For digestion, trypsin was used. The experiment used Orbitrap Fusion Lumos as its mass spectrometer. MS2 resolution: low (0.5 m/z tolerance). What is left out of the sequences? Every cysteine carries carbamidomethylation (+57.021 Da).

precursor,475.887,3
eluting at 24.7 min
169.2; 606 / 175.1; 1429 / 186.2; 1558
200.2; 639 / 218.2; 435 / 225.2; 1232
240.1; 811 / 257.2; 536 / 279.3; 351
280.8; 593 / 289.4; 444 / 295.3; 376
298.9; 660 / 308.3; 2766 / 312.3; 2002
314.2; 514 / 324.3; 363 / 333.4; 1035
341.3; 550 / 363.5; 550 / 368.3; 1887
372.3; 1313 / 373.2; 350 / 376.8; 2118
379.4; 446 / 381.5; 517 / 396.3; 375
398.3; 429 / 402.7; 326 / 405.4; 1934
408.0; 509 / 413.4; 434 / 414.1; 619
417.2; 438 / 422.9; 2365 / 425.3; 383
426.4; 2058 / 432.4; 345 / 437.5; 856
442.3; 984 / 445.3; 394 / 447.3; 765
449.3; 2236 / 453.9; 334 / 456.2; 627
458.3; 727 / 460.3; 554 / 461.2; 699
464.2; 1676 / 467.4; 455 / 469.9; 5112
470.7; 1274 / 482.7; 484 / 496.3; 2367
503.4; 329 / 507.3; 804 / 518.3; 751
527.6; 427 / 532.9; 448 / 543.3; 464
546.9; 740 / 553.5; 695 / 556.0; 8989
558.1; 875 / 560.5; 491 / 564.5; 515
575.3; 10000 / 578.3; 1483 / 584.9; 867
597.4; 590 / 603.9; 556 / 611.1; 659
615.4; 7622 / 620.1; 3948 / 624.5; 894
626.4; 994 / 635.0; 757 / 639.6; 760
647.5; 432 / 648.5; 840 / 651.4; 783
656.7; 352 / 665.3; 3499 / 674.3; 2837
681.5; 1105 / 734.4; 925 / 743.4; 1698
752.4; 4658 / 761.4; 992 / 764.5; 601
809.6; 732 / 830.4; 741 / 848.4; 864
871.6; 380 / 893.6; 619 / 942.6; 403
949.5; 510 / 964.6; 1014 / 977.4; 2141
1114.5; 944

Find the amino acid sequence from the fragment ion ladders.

For precursor m/z 475.887 and charge 3+: neutral mass 1424.639 Da.

y-ion series, C-terminus onward, starting at 19.018 (water plus a proton):
y1 175.1: +156.1 = R
y2 312.3: +137.2 = H
y3 449.3: +137.0 = H
y4 578.3: +129.0 = E
y5 665.3: +87.0 = S
y6 752.4: +87.1 = S
Difference between MH+ and the last y ion: 673.2 = a gap, not read here

The b ions, taken from the N-terminus, build up from a proton (1.007):
b ion 460.3: +459.3 = a gap, not read here
b ion 575.3: +115.0 = D
b ion 674.3: +99.0 = V
b ion 761.4: +87.1 = S
b ion 848.4: +87.0 = S
b ion 977.4: +129.0 = E
b ion 1114.5: +137.1 = H
From the last b ion to the whole peptide (MH+, less water): 293.1 = tentatively H + R, order unknown

The steps fix [gap 459.3]DVSSEHHR, where a mass stands for residues that they leave open.

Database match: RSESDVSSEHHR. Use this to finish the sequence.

RSES accounts for the 459.3 gap (calc. 459.208).
Its calculated mass is 1424.639 Da, and the precursor gives 1424.639.

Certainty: 0.99
Annotated peaks:
y1	175.1
y3(2+)	225.2
y2	312.3
y5(2+)	333.4
b7-H2O(2+) or b10(3+)	372.3
y6(2+)	376.8
y7(2+)	426.4
b4-H2O	442.3
y3	449.3
b4	460.3
prec-H2O(3+)	469.9
b5	575.3
y4	578.3
b11(2+) or y11-H2O(2+)	626.4
y5	665.3
b6	674.3
y6-H2O	734.4
y6	752.4
b7	761.4
b8-H2O	830.4
b8	848.4
b9	977.4
b10	1114.5